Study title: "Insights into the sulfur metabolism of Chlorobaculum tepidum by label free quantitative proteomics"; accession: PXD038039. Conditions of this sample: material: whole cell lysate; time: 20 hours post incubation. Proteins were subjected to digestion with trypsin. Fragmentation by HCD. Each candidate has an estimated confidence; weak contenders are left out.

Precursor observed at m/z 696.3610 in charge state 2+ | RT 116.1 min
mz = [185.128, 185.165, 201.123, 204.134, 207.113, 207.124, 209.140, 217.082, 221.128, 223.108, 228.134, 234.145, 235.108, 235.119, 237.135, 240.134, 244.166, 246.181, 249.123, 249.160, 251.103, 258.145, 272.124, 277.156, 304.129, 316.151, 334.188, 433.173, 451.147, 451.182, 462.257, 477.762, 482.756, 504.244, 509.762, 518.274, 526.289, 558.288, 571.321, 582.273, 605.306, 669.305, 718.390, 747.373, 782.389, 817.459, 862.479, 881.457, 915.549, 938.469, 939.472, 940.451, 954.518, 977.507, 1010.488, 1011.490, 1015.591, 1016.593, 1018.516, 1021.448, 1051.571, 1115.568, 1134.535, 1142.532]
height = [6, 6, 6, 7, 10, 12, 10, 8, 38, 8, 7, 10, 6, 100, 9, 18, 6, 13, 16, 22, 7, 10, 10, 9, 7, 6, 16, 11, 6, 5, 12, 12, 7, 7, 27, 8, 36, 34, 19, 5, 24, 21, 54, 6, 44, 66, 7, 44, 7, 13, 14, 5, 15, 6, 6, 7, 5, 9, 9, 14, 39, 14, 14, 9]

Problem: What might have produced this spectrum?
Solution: YLPHVLSYPM(ox)R
Match probability: 98%

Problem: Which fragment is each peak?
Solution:
- y7-CH4SO, 817.459
- y6-CH4SO, 718.390
- y6, 782.389
- y7, 881.457
- y9-CH4SO, 1051.571
- y9-CH4SO++, 526.289
- y9++, 558.288
- y8++, 509.762
- y5-CH4SO, 605.306
- a2, 249.160
- y5, 669.305
- int(PHV), 334.188
- y8-CH4SO, 954.518
- y9, 1115.568
- y8-CH4SO++, 477.762
- b2, 277.156
- y8, 1018.516
- y4-CH4SO, 518.274
- y4, 582.273